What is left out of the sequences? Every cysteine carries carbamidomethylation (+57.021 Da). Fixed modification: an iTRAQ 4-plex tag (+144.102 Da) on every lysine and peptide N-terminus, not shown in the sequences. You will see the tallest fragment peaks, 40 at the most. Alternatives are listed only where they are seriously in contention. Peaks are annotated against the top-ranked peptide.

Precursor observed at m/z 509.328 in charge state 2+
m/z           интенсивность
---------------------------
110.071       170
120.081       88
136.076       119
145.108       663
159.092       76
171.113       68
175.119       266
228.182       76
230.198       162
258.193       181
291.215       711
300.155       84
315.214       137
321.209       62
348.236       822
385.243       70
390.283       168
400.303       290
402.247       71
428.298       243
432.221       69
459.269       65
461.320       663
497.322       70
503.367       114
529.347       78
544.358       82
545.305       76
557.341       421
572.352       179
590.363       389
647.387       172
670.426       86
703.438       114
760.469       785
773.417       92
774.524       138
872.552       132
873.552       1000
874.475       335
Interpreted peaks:
145.108 cleaved tag
171.113 internal GL
230.198 a1
258.193 b1
291.215 y1
300.155 internal GLE
315.214 b2
348.236 y2
400.303 a3
428.298 b3
461.320 y3
529.347 a4
557.341 b4
572.352 y4-H2O
590.363 y4
670.426 b5
760.469 y6
Proposed sequence: LGLELGK
Match confidence: very high, 98%
Chemical formula: C41[13C]6H84N10[15N]2O12 | Bonds covered: 6 of 6 | Order not shown by the fragments: none

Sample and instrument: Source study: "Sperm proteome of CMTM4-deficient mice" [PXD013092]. Derived from Mus musculus. Conditions of this sample: material: sperm; itraq mix: Cmtm4 knockout and wild type. Proteolysis was carried out with trypsin. The instrument was Q Exactive.